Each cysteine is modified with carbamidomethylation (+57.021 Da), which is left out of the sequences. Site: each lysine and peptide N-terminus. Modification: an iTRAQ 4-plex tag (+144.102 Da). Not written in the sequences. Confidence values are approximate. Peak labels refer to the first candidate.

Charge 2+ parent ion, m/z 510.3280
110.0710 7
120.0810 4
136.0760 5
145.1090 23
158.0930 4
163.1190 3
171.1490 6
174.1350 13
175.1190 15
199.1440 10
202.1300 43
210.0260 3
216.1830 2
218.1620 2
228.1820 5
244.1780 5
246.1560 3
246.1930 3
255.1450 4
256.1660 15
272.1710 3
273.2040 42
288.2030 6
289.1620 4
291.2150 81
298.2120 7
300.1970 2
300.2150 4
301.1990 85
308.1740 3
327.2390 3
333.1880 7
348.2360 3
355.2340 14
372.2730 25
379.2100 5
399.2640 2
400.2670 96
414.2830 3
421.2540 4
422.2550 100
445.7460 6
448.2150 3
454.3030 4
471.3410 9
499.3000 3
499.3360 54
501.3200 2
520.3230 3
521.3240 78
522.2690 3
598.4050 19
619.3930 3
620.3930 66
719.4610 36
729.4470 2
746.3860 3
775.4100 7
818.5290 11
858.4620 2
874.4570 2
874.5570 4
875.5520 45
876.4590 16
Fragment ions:
291.2150  y1 +K
422.2550  y2 +M
521.3240  y3 +V
620.3930  y4 +V
719.4610  y5 +V
818.5290  y6 +V
202.1300  b1 +G
301.1990  b2 +V
400.2670  b3 +V
499.3360  b4 +V
598.4050  b5 +V
729.4470  b6 +M
174.1350  a1
273.2040  a2
372.2730  a3
471.3410  a4
501.3200  parent-H2O++
171.1490  int(VV-CO)
199.1440  int(VV)
298.2120  int(VVV)
145.1090  tag ion
Putative IDs:
1. GVVVVMK, probability 0.99
Modified residues: only the fixed ones | Chemical formula: C41[13C]6H86N10[15N]2O10S | Monoisotopic mass: 1018.6453 Da | Explained intensity: 77% | Backbone bonds with an ion: 6 of 6 | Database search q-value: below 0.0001 | Protein: Large ribosomal subunit protein eL28 (Rpl28, P41105) | Observed mass: 1018.641 Da

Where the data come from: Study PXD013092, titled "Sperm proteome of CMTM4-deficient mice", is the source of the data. The sample was taken from Mus musculus. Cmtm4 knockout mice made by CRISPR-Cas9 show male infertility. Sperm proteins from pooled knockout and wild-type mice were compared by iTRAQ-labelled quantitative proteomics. Recorded for this sample: material: sperm; itraq mix: Cmtm4 knockout and wild type. Digested with trypsin. The spectra were recorded on Q Exactive.